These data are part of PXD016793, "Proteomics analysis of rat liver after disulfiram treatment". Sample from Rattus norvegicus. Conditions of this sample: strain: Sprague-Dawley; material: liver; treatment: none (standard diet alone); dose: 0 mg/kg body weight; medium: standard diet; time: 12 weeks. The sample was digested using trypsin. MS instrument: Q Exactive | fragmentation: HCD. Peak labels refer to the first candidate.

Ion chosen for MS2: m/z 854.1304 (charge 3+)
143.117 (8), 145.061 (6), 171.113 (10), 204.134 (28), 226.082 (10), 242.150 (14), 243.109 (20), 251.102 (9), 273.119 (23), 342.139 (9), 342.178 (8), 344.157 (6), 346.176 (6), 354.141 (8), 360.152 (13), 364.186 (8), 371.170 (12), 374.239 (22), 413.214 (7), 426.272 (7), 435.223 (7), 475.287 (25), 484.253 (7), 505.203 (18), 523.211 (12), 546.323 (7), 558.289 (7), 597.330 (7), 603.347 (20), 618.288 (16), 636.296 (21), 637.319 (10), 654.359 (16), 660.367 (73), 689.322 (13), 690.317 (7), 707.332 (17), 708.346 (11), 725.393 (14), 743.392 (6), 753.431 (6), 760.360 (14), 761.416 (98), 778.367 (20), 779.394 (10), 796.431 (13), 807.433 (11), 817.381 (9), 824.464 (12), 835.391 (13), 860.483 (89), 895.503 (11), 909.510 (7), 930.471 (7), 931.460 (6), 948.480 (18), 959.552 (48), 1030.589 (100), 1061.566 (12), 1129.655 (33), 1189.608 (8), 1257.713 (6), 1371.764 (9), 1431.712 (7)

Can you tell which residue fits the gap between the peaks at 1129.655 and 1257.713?
The residue matching the gap of 128.058 is glutamine (Q), residue mass 128.059.

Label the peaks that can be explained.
[(1030.589, "y12"), (761.416, "y9"), (860.483, "y10"), (660.367, "y8"), (959.552, "y11"), (1129.655, "y13"), (204.134, "y2"), (475.287, "y5"), (273.119, "b3"), (374.239, "y4"), (636.296, "b6"), (603.347, "y7"), (243.109, "internal QN"), (778.367, "b8"), (505.203, "b5-H2O"), (948.480, "b10"), (707.332, "b7"), (618.288, "b6-H2O"), (760.360, "b8-H2O"), (242.150, "internal LQ"), (835.391, "b9"), (689.322, "b7-H2O"), (360.152, "b4"), (1061.566, "b11"), (371.170, "internal QNQ"), (523.211, "b5"), (171.113, "internal GL"), (1371.764, "y15"), (342.139, "b4-H2O"), (251.102, "internal SY"), (817.381, "b9-H2O"), (143.117, "internal GL-CO"), (364.186, "internal SYL"), (342.178, "internal NQV"), (1189.608, "b12"), (690.317, "b7-NH3"), (930.471, "b10-H2O"), (1431.712, "b14"), (484.253, "internal LQNQ"), (413.214, "internal NQVA"), (546.323, "y6"), (435.223, "internal SYLA"), (145.061, "b2"), (346.176, "internal SYL-H2O"), (931.460, "b10-NH3"), (1257.713, "y14")]

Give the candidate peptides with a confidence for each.
SGQSYLAAGLLQNQVAVVTGGATGIGK [very high]

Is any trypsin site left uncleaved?
Zero.